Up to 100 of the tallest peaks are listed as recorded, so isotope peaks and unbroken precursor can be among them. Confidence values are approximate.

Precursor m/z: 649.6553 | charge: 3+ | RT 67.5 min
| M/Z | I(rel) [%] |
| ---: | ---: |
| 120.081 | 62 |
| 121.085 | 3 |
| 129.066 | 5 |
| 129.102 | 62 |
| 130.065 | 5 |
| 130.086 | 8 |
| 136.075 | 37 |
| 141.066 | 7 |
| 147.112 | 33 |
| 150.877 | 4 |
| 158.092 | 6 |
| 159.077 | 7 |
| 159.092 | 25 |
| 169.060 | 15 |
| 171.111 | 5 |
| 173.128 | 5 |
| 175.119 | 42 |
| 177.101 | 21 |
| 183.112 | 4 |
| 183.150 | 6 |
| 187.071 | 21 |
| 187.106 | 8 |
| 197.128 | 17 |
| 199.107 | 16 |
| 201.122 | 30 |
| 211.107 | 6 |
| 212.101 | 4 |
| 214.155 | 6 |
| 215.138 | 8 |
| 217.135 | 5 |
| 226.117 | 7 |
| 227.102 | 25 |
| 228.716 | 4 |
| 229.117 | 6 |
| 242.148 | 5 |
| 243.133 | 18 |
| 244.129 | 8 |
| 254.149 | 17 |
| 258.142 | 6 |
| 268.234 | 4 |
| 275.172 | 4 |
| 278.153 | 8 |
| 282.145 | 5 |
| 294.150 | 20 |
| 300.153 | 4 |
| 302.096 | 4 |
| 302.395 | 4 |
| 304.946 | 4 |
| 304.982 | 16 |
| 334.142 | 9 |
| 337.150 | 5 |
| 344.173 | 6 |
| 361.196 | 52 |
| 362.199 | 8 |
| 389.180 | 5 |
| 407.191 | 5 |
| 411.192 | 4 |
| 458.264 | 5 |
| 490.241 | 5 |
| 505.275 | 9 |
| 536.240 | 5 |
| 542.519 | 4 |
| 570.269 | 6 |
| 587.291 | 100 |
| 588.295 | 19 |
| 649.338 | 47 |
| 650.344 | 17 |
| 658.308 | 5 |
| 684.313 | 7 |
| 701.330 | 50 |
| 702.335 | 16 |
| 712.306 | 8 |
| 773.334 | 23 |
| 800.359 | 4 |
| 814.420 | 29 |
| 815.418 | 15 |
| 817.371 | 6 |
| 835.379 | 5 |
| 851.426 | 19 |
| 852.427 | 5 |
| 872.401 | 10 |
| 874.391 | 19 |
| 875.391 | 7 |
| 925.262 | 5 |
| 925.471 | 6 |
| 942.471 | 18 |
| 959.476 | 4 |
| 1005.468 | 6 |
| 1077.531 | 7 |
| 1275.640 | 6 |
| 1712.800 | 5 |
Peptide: EGLEDKYGLQLNPEWR (confidence 0.99)
PTMs: none; Calculated mass: 1945.9534 Da; Share of listed intensity explained: 53%; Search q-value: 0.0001; Source protein: PIH1 domain-containing protein 1 (Pih1d1, Q9CQJ2); Location: 148-163; Taxon: Mus musculus; Order not fixed by the main ion series: E1-G2, E4-K6, G8-L9
Annotated peaks:
136.08 → imm(Y)
158.09 → y1-NH3+
159.08 → a2+
159.09 → imm(W)
169.06 → b2-H2O+
171.11 → internal GL
175.12 → y1+
187.07 → b2+
199.11 → internal PE-CO
212.10 → internal NP
214.16 → internal LQ-CO
215.14 → internal LE-CO
227.10 → internal PE
242.15 → internal LQ
243.13 → internal LE
244.13 → internal DK
282.15 → b3-H2O+
294.15 → y4++
300.15 → b3+
344.17 → y2-NH3+
361.20 → y2+
362.20 → y2+ iso1
407.19 → internal DKY
411.19 → b4-H2O+
490.24 → y3+
570.27 → y4-NH3+
587.29 → y4+
588.30 → y4+ iso1
684.31 → y5-NH3+
701.33 → y5+
702.34 → y5+ iso1
814.42 → y6+
815.42 → y6+ iso1
817.37 → b7-H2O+
835.38 → b7+
874.39 → b8-H2O+
875.39 → b8-H2O+ iso1
942.47 → y7+
1005.47 → b9+
1275.64 → y10+

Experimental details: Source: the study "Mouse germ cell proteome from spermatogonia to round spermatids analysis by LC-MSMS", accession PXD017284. Biological source: Mus musculus. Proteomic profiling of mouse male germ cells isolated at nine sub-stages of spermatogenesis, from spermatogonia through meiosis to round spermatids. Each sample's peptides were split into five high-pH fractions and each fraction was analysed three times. Conditions of this sample: material: male germ cells; fraction: fraction 1. The proteins were cleaved with trypsin. Setup: Q Exactive HF, HCD.